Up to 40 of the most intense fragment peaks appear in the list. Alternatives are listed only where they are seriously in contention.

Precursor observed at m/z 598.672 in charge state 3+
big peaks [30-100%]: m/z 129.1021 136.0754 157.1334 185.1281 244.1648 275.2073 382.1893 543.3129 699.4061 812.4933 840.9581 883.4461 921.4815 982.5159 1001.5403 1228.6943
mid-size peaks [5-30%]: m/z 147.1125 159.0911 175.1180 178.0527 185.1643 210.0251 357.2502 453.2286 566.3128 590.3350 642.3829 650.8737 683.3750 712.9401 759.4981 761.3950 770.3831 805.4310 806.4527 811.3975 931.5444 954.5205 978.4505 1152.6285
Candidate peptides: {"LAIMHPYGVIGVGELPK": "99%"}
Mods: none
Chemical formula: C84H136N20O21S
Theoretical neutral mass: 1792.9910 Da
Backbone bonds with an ion: 12 of 16
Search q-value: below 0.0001
Source protein: Transcriptional regulator FleQ (fleQ, G3XCV0)
Position in protein: 372-388
Species: Pseudomonas aeruginosa
Observed mass: 1792.994 Da
Order taken from the database: I3-M4, P6-G8, G13-E14
Annotated peaks: 129.1021 y(1)-H2O, 136.0754 imm. Y, 147.1125 y(1), 157.1334 a(2), 185.1281 b(2), 244.1648 y(2), 357.2502 y(3), 382.1893 internal-IMH, 453.2286 internal-AIMH, 543.3129 y(5), 566.3128 b(5), 642.3829 y(6), 683.3750 y(13)²⁺, 699.4061 y(7), 805.4310 y(15)²⁺, 812.4933 y(8), 840.9581 y(16)²⁺, 883.4461 b(8), 954.5205 a(9), 982.5159 b(9), 1152.6285 b(11), 1228.6943 y(12)

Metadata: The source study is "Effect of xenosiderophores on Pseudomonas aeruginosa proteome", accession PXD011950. Biological source: Pseudomonas aeruginosa PAO1. Sample conditions: strain: PAO1; material: cell lysate; medium: iron-starvation medium. Protease used: trypsin. Run on Q Exactive.